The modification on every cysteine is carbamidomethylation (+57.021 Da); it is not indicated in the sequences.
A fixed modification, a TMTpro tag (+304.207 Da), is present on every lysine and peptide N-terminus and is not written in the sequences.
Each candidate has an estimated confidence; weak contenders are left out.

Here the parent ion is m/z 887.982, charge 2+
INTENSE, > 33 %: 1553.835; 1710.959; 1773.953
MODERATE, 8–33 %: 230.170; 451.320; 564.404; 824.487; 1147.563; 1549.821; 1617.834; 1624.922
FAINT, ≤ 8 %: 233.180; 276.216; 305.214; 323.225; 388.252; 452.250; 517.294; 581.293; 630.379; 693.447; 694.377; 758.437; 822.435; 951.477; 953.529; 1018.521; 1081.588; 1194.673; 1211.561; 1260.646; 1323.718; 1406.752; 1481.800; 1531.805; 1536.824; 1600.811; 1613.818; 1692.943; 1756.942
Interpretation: M(ox)MGLAEEEIK [0.90]
PTMs: oxidation on M1
Intensity explained: 17%
Bond coverage: 4 of 9
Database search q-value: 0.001
From protein: Protein kinase C-binding protein 1 isoform X2 (ZMYND8, A0A9F2N7I3)
Protein positions: 1-10
Matched peaks:
451.320,y(1)
1147.563,b(8)-CH4SO
564.404,y(2)
1260.646,b(9)-CH4SO
305.214,tag ion
693.447,y(3)
1018.521,b(7)-CH4SO
1211.561,b(8)
452.250,b(1)
1323.718,y(9)

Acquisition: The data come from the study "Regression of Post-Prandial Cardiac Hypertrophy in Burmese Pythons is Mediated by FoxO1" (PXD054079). The sample analysed here came from Python bivittatus. Experimental condition: material: heart ventricle tissue; mixed: pooled feeding timepoints (TMT multiplex). Protein cleavage by trypsin. The instrument used was Q Exactive HF-X. Where isotope peaks gave a fragment's charge, it was converted to its singly charged m/z.